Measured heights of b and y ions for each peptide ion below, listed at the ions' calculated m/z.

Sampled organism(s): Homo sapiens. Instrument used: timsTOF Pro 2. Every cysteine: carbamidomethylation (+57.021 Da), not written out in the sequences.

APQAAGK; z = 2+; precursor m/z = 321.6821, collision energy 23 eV
204.134 24 y2
275.171 53 y3
297.156 43 b3
346.208 100 y4
368.193 42 b4
474.267 69 y5
571.320 50 y6

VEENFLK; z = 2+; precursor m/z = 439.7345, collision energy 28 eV
229.118 75 b2
260.197 27 y2
358.161 28 b3
407.265 48 y3
521.308 37 y4
650.351 25 y5
779.393 100 y6

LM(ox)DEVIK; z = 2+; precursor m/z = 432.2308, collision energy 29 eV
260.197 79 y2
359.265 81 y3
488.308 71 y4
505.196 69 b4
603.335 87 y5
604.265 63 b5
750.370 100 y6

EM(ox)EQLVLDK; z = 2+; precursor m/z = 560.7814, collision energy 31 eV
262.140 53 y2
277.085 7 b2
375.224 60 y3
406.128 46 b3
474.292 100 y4
534.186 32 b4
587.376 58 y5
647.271 37 b5
715.435 51 y6
746.339 20 b6
844.477 88 y7
859.423 6 b7
991.513 20 y8

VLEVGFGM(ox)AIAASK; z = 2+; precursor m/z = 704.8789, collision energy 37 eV
305.182 49 y3
342.202 100 b3
376.219 25 y4
441.271 47 b4
498.292 71 b5
560.340 45 y6
645.361 88 b6
707.376 65 y7
764.397 22 y8
911.466 55 y9
968.487 20 y10
1067.555 47 y11
1196.598 69 y12